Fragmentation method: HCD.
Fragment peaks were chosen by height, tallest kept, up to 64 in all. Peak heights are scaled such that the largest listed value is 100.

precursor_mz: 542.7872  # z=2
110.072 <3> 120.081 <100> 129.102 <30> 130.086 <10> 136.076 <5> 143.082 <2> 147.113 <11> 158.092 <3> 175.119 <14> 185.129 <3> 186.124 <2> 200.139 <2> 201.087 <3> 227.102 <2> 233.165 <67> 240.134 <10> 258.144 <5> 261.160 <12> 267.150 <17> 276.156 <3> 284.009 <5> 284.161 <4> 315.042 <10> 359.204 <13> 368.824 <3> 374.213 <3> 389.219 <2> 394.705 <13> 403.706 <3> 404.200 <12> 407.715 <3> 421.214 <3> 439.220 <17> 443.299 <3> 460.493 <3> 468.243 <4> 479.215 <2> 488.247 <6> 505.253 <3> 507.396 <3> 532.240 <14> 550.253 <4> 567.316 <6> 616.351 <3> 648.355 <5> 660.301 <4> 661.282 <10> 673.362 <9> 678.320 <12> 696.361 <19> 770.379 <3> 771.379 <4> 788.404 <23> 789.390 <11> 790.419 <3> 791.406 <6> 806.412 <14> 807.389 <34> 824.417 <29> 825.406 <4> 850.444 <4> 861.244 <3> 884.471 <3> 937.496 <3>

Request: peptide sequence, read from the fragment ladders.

From precursor m/z 542.7872 and charge 2+, the neutral mass comes to 1083.560 Da.

y ions in order from the C-terminus, measured from water plus a proton (19.018):
y1 147.113: +128.095 = K
y2 276.156: +129.043 = E
y3 439.220: +163.064 = Y
y4 567.316: +128.096 = K
y5 696.361: +129.045 = E
y6 824.417: +128.056 = Q
y7 937.496: +113.079 = L/I
From the last y ion up to MH+: 147.07 = F

From a start of one proton (1.007), the b ions read from the N-terminal end:
b2 261.160: +260.153 = a gap, perhaps F + L/I
b3 389.219: +128.059 = Q

The matched peptide reads FLQEKYEK and has a calculated mass of 1083.560 Da. The masses do not tell L from I, so that choice is not read from the ladders.

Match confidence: secure, 99%
Peaks accounted for: {"immonium F": 120.081, "y1-H2O": 129.102, "y1-NH3": 130.086, "immonium Y": 136.076, "y1": 147.113, "a2": 233.165, "y2-H2O": 258.144, "b2": 261.160, "y2": 276.156, "y4++": 284.161, "b3": 389.219, "y6-H2O++": 403.706, "y6-NH3++": 404.200, "y3-H2O": 421.214, "y3": 439.220, "int(EKYE)": 550.253, "y4": 567.316, "y5": 696.361, "b6-H2O": 791.406, "y6-H2O": 806.412, "y6-NH3": 807.389, "y6": 824.417, "y7": 937.496}